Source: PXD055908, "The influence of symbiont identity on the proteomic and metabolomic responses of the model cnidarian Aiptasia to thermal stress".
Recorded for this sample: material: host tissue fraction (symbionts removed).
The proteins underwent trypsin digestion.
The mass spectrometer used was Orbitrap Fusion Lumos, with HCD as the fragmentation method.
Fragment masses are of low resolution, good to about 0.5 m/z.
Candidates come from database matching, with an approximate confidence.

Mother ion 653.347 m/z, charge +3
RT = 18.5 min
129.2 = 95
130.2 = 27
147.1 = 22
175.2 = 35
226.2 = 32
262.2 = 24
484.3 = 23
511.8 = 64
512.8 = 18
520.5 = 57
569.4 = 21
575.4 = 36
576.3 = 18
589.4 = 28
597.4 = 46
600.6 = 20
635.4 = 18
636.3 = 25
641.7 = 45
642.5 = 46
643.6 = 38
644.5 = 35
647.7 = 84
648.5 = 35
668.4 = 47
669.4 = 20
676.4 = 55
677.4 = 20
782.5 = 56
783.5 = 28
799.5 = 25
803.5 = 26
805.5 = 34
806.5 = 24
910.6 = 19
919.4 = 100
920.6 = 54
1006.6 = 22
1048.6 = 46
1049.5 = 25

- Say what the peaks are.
  175.2: y1
575.4: y5
676.4: y6
805.5: y7
919.4: y8
1048.6: y9
484.3: b4
597.4: b5
668.4: b6
782.5: b7
910.6: b8
520.5: b9^2
641.7: b11^2
569.4: a5
647.7: prec-H2O^3
576.3: y5 13C
669.4: b6 13C
677.4: y6 13C
783.5: b7 13C
920.6: y8 13C
1049.5: y9 13C

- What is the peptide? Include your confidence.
  VREVLANKENETGETIR 99%